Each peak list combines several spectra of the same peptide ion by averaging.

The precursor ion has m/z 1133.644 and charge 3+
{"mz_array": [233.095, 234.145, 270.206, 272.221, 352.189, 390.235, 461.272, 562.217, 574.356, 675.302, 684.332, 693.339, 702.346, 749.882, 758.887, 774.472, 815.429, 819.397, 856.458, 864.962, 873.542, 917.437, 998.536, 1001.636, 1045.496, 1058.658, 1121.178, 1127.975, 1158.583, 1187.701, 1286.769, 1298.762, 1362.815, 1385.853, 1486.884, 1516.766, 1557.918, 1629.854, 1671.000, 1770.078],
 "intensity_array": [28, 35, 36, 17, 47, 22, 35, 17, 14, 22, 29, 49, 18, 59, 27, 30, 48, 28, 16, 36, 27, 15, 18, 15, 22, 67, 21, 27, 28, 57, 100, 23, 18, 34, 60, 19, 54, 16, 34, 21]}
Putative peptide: TMVDDLKNQLGSTIIVLATVVEGKVSLIAGVSK [99%]
Modifications: none
Bond coverage: 23 of 32
Explained peaks: 1286.77 = y13, 1058.66 = y11, 1486.88 = y15, 749.88 = b14-H2O²⁺, 1187.70 = y12, 1557.92 = y16, 693.34 = b13-H2O²⁺, 815.43 = b15²⁺, 864.96 = b16²⁺, 234.15 = y2, 461.27 = y5, 1671.00 = y17, 774.47 = y8, 233.10 = b2, 1158.58 = b10, 1127.98 = precursor-NH3³⁺, 758.89 = b14²⁺, 873.54 = y9, 1298.76 = y26²⁺, 675.30 = b6, 1045.50 = b9, 390.24 = y4, 1770.08 = y18, 1121.18 = y23²⁺, 1516.77 = b14, 1362.82 = y27²⁺, 702.35 = b13²⁺, 998.54 = b19-H2O²⁺, 562.22 = b5, 856.46 = b16-NH3²⁺, 1629.85 = b15, 1001.64 = y10, 917.44 = b8, 574.36 = y6

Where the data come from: Source species: Escherichia coli. Fragmentation: HCD.